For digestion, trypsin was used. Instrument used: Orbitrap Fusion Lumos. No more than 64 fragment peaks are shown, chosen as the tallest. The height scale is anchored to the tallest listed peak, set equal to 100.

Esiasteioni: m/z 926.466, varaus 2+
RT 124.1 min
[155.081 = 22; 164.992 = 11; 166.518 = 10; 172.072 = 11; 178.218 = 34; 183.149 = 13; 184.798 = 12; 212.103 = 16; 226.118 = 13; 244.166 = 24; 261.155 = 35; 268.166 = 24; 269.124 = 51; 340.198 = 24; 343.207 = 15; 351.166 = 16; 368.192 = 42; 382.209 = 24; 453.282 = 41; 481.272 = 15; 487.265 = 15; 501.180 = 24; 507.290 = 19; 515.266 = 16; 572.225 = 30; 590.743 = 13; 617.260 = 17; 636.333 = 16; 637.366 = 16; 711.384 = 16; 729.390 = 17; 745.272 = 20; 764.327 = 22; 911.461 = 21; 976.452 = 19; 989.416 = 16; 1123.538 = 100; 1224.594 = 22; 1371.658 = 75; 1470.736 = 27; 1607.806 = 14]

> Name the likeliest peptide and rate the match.
LPNGVFTPDFQEFVNK
Conf.: very high

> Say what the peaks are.
- internal NG, 172.072
- a2+, 183.149
- internal PN, 212.103
- y2+, 261.155
- internal PNG, 269.124
- internal PNGV, 368.192
- b4+, 382.209
- a5+, 453.282
- b5+, 481.272
- y4+, 507.290
- y5+, 636.333
- b7-H2O+, 711.384
- b7+, 729.390
- internal PDFQEF, 764.327
- y7+, 911.461
- y9+, 1123.538
- y10+, 1224.594
- y11+, 1371.658
- y12+, 1470.736

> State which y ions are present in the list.
y2, y4, y5, y7, y9, y10, y11 and y12.